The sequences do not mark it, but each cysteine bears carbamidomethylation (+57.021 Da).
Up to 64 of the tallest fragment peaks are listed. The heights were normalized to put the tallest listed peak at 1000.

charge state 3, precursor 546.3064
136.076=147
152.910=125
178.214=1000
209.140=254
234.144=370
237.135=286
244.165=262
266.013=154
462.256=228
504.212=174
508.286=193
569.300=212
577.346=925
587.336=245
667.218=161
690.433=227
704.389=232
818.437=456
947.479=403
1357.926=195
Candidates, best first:
* HVVLGAIENK(gg)VESK (99%)
PTMs: a diglycine remnant of ubiquitin on K10
Error: +1.8 ppm
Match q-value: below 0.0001
Organism: Homo sapiens
Measured neutral mass: 1635.897 Da
Residues whose order the peaks leave open: H1-V2, V3-A6, V11-E12, S13-K14
Peak annotations:
136.076=147 "?"
152.910=125 "?"
178.214=1000 "?"
209.140=254 "a(2)"
234.144=370 "y(2)"
237.135=286 "b(2)"
244.165=262 "?"
266.013=154 "?"
462.256=228 "y(4)"
504.212=174 "?"
508.286=193 "?"
569.300=212 "?"
577.346=925 "b(6)"
587.336=245 "?"
667.218=161 "?"
690.433=227 "b(7)"
704.389=232 "y(5)"
818.437=456 "y(6)"
947.479=403 "y(7)"
1357.926=195 "?"

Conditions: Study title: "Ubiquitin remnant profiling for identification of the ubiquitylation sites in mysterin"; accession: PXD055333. The sample was sourced from Homo sapiens. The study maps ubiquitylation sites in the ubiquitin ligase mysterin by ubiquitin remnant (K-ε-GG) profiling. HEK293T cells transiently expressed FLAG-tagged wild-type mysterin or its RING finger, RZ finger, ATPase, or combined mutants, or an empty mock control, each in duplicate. Sample details: strain: HEK293T; material: cells; genotype: mysterin RING finger and ATPase mutant (H4014N/K2426A/K2775A) overexpression; extract: K-ε-GG ubiquitin remnant peptide enrichment. The enzyme used for digestion was trypsin. MS/MS on Orbitrap Fusion Lumos, fragmentation by HCD.